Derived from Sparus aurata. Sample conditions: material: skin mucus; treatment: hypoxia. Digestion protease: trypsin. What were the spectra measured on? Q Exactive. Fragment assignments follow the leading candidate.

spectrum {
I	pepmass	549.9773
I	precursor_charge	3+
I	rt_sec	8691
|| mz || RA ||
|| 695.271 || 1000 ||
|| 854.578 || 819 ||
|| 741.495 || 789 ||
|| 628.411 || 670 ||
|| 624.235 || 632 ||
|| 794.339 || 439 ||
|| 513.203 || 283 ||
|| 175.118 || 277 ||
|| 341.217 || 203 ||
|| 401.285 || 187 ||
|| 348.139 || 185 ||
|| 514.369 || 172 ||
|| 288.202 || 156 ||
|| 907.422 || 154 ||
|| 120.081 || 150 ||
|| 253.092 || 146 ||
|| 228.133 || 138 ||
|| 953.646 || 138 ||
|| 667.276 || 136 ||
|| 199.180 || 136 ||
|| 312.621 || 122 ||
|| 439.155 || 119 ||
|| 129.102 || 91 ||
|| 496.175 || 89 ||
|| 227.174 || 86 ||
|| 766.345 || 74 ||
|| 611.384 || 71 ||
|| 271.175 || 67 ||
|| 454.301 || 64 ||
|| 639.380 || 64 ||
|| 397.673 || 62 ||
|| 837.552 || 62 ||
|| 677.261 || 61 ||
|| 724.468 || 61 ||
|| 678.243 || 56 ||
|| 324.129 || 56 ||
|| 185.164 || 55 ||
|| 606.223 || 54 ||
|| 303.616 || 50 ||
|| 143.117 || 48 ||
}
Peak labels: 175.118: y1, 199.180: int(LL-CO), 227.174: int(LL), 228.133: int(LN), 253.092: b2, 271.175: y2-NH3, 288.202: y2, 303.616: b6-H2O++, 312.621: b6++, 324.129: b3, 341.217: int(LLN), 348.139: b7++, 397.673: b8++, 401.285: y3, 439.155: b4, 454.301: int(LLNL), 496.175: b5, 514.369: y4, 606.223: b6-H2O, 611.384: y5-NH3, 624.235: b6, 628.411: y5, 667.276: a7, 677.261: b7-H2O, 678.243: b7-NH3, 695.271: b7, 724.468: y6-NH3, 741.495: y6, 766.345: a8, 794.339: b8, 837.552: y7-NH3, 854.578: y7, 907.422: b9, 953.646: y8
Top hit: HDADGQAVLLNLLLR, almost certain
Molecular formula: C72H122N22O22 | Monoisotopic mass: 1646.9104 Da | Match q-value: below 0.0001 | Residues the ladder does not order: H1-D2